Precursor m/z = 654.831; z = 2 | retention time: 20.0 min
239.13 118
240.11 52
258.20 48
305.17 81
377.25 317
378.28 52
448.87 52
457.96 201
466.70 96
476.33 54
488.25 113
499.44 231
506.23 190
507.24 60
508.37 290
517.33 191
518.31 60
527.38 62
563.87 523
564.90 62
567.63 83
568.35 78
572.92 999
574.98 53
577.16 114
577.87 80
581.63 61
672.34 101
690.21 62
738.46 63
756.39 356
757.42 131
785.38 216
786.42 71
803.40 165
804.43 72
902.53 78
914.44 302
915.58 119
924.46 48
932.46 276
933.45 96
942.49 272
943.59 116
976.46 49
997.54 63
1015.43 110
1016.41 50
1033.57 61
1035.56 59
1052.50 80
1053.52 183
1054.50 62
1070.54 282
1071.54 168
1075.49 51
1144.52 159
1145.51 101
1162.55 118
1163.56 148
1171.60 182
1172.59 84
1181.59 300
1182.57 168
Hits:
#1 HTQK(+58.01)HLETEK [75%]
Neutral mass: 1307.647 Da
Assignments:
mz,ion
239.13,b2
258.20,y2-H2O
377.25,y3
378.28,y3 isotope
466.70,b7^2
488.25,y4-H2O
506.23,y4
507.24,y4 isotope
517.33,b8^2
572.92,b9-H2O^2
672.34,b5-H2O
690.21,b5
738.46,y6-H2O
756.39,y6
757.42,y6 isotope
785.38,b6-H2O
803.40,b6
804.43,b6 isotope
914.44,b7-H2O
915.58,b7-H2O isotope
924.46,y7-H2O
932.46,b7
933.45,b7 isotope
942.49,y7
943.59,y7 isotope
1015.43,b8-H2O
1033.57,b8
1052.50,y8-H2O
1053.52,y8-NH3
1054.50,y8-NH3 isotope
1070.54,y8
1071.54,y8 isotope
1144.52,b9-H2O
1162.55,b9
1171.60,y9
1172.59,y9 isotope

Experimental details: The proteins were cleaved with trypsin. Fragmentation mode: CID. Low-resolution MS/MS; allow 0.5 m/z on fragment masses.